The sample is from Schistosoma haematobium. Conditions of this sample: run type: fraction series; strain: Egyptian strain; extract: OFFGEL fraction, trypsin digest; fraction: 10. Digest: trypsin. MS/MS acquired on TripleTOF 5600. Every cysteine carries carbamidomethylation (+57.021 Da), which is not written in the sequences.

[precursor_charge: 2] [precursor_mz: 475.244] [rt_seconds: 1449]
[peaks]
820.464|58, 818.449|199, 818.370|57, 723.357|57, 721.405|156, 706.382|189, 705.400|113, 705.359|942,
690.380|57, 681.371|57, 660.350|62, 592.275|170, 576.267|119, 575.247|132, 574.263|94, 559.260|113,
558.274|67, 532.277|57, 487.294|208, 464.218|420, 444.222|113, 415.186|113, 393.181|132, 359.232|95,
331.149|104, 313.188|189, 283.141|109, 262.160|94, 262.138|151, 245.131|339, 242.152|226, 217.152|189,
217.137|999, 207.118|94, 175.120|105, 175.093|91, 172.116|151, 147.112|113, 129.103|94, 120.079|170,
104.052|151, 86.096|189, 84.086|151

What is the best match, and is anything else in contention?
MIIQAMDK
Confidence: confident
Lower-ranked matches: none close

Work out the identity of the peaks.
mz,ion
147.11,y1+ +K
262.14,y2+ +D
393.18,y3+ +M
464.22,y4+ +A
592.28,y5+ +Q
705.36,y6+ +I
818.45,y7+ +I
245.13,b2+ +MI
129.10,y1-H2O+
574.26,y5-H2O+
575.25,y5-NH3+
217.14,a2+
313.19,IQA internal
86.10,imm(L/I)
104.05,imm(M)

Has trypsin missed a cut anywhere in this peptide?
Count: 0.

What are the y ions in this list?
y1, y2, y3, y4, y5, y6 and y7.

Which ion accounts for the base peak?
The signal at m/z 217.137 corresponds to a2+, namely the first 2 residues (MI), charge 1+, minus CO.